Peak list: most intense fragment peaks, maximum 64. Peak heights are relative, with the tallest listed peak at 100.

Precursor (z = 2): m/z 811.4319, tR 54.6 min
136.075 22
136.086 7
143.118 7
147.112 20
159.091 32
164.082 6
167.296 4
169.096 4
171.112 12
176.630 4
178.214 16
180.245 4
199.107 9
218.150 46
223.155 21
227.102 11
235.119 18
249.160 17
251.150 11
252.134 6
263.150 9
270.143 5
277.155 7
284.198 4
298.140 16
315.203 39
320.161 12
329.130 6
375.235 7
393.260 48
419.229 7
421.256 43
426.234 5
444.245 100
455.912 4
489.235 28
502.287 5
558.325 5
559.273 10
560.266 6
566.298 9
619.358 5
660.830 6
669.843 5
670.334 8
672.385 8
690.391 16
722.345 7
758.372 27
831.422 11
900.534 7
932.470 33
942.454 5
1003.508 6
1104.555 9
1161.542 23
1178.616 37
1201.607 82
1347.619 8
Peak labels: 147.112: y1 +K | 218.150: y2 +A | 444.245: y4 +PE | 559.273: y5 +D | 932.470: y8 +PLY | 1003.508: y9 +A | 1104.555: y10 +T | 1201.607: y11 +P | 669.843: y12²⁺ +H | 171.112: b2 +AV | 284.198: b3 +L | 421.256: b4 +H | 619.358: b6 +PT | 690.391: b7 +A | 900.534: b9 +PL | 1178.616: b11 +YD | 426.234: y4-H2O | 660.830: y12-H2O²⁺ | 672.385: b7-H2O | 143.118: a2 | 393.260: a4 | 169.096: internal AP | 199.107: internal PT | 223.155: internal LH-CO | 227.102: internal PE | 235.119: internal HP | 251.150: internal LH | 252.134: internal PTA-H2O | 270.143: internal PTA | 298.140: internal PEA | 489.235: internal PLYD | 136.075: imm. Y
Proposed peptide: AVLHPTAPLYDPEAK
Certainty: 99%
Modifications: none | Calculated monoisotopic mass: 1620.8512 Da | Mass error: -1.2 ppm | Intensity explained: 69% | Cleavages seen: 11 of 14 | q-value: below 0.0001 | Protein match: Mitochondrial Rho GTPase 2 (RHOT2, Q8IXI1) | Location: 165-179 | Species: Homo sapiens | Observed mass: 1620.849 Da
Likely interfering peptide: LYWSDQGTDSGVPAK, 2+, precursor 812.38. Ions: 277.155: b2 | 315.203: y3 | 558.325: y6 | 831.422: y9 | 1161.542: y12 | 1347.619: y13

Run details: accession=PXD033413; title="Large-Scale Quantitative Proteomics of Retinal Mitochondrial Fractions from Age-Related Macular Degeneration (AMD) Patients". Origin (species): Homo sapiens. Conditions of this sample: material: retinal pigment epithelium, organelle-enriched fraction; clinical group: no AMD (Minnesota Grading System stage 1). Digestion of the proteins employed trypsin. The instrument was Orbitrap Fusion Lumos.